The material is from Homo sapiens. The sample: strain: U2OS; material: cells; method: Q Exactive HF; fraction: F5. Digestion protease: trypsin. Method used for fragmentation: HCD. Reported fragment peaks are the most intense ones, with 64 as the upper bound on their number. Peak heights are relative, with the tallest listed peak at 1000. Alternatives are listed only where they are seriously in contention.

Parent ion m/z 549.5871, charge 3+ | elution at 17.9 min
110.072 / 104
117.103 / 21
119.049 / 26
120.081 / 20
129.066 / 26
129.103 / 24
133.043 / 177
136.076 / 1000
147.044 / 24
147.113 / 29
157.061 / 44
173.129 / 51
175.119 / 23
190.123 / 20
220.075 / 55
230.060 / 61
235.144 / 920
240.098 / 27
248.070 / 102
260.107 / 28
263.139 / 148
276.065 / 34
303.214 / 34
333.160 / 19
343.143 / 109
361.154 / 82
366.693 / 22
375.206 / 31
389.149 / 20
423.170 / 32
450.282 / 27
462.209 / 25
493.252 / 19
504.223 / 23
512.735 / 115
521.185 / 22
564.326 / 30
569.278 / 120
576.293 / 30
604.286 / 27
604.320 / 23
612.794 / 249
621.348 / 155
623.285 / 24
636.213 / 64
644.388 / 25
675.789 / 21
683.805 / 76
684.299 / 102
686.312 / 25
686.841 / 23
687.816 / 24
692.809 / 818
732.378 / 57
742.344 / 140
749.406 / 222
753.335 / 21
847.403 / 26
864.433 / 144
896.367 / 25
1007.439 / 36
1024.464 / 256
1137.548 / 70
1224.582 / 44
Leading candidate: YVC[+57.0215]SIC[+57.0215]DQGNFRK
Confidence: confident
Intensity explained: 90%
Taxon: Homo sapiens
Observed mass: 1645.739 Da
Assignments: y1 = 147.113, y2 = 303.214, y3 = 450.282, y4 = 564.326, y5 = 621.348, y6 = 749.406, y6(2+) = 375.206, y7 = 864.433, y8 = 1024.464, y8(2+) = 512.735, y9 = 1137.548, y9(2+) = 569.278, y10 = 1224.582, y10(2+) = 612.794, y11(2+) = 692.809, y11(3+) = 462.209, y12(2+) = 742.344, b2 = 263.139, b3 = 423.170, b5 = 623.285, y1-H2O = 129.103, y5-NH3 = 604.320, y6-NH3 = 732.378, y6-NH3(2+) = 366.693, y7-NH3 = 847.403, y8-NH3 = 1007.439, y8-NH3(2+) = 504.223, y10-NH3(2+) = 604.286, y11-H2O(2+) = 683.805, y11-NH3(2+) = 684.299, a2 = 235.144, int(C[+57.0215]S-CO) = 220.075, int(C[+57.0215]S-H2O) = 230.060, int(C[+57.0215]S) = 248.070, int(VC[+57.0215]) = 260.107, int(C[+57.0215]D) = 276.065, int(C[+57.0215]SI-H2O) = 343.143, int(C[+57.0215]SI) = 361.154, int(IC[+57.0215]D) = 389.149, int(C[+57.0215]SIC[+57.0215]) = 521.185, immonium F = 120.081, immonium C(cam) = 133.043, immonium Y = 136.076